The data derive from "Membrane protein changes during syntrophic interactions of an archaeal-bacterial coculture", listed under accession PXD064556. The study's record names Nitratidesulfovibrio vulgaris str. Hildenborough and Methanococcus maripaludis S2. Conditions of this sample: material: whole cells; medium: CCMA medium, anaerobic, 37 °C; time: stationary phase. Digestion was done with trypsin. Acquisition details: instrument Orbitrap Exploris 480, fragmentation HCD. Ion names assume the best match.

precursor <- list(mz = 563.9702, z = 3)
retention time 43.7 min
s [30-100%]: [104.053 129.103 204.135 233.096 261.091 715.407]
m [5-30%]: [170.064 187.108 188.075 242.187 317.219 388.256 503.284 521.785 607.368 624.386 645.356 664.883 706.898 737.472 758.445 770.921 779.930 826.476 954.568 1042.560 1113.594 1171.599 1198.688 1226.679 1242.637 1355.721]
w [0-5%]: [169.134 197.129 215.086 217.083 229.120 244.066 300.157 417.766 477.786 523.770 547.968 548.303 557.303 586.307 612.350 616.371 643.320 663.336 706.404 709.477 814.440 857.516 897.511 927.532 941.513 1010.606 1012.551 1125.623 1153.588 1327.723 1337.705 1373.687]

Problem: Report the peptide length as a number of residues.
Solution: Length: 15 residues.

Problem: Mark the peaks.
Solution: 204.14 is y2 +KG; 317.22 is y3 +L; 388.26 is y4 +A; 503.28 is y5 +D; 616.37 is y6 +L; 607.37 is y11^2; 664.88 is y12^2 +D; 715.41 is y13^2 +T; 779.93 is y14^2 +E; 261.09 is b2 +ME; 1373.69 is b12; 187.11 is y2-17; 826.48 is y8-17; 706.40 is y13-18^2; 706.90 is y13-17^2; 770.92 is y14-18^2; 233.10 is a2; 217.08 is internal-TD; 229.12 is internal-LD; 242.19 is internal-LK; 300.16 is internal-LDA; 104.05 is imm. M

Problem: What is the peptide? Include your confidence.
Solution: METDTIRNLLDALKG
Probability: 99%
Likely co-fragmented peptide: TGRLPVLPVLDLIER/3 at m/z 564.35, with 624.39 is b6; 645.36 is y5; 737.47 is b7; 758.45 is y6; 857.52 is y7; 954.57 is y8